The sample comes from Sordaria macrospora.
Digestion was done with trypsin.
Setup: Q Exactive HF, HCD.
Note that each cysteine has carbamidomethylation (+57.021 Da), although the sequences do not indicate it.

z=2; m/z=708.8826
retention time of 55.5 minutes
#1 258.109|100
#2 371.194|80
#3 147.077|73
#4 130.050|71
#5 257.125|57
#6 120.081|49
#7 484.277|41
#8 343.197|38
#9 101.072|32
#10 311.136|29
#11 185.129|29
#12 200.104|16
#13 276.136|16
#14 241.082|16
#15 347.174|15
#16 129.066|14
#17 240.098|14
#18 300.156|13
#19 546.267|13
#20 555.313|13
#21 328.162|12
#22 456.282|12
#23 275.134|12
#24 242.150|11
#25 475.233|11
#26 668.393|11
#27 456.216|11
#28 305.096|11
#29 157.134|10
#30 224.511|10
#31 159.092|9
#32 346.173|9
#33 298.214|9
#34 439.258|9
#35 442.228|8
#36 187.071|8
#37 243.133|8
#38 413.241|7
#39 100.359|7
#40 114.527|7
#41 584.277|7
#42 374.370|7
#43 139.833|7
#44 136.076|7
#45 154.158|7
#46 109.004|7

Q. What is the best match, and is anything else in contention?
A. IAGEIIAFQQAQQ
Chance of being right: 0.99

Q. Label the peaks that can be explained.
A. imm(Q) = 101.07; imm(F) = 120.08; y1-H2O = 129.07; y1-NH3 = 130.05; y1 = 147.08; a2 = 157.13; b2 = 185.13; internal GE = 187.07; internal QA = 200.10; b3 = 242.15; internal EI = 243.13; y2-H2O = 257.13; y2-NH3 = 258.11; y2 = 275.13; internal FQ = 276.14; internal IIA = 298.21; internal GEI = 300.16; y3-H2O = 328.16; a4 = 343.20; y3 = 346.17; internal AFQ = 347.17; b4 = 371.19; internal GEII = 413.24; a5 = 456.28; internal AFQQ = 475.23; b5 = 484.28; b7 = 668.39

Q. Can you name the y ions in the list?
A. y1, y2 and y3.

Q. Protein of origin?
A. Phosphoribosylglycinamide formyltransferase (SMACR_01524, A0A8S8ZE10), residues 220 to 232.

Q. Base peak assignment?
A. Peak at m/z 258.109, assigned y2-NH3: the last 2 residues (QQ), charge 1+ after loss of ammonia.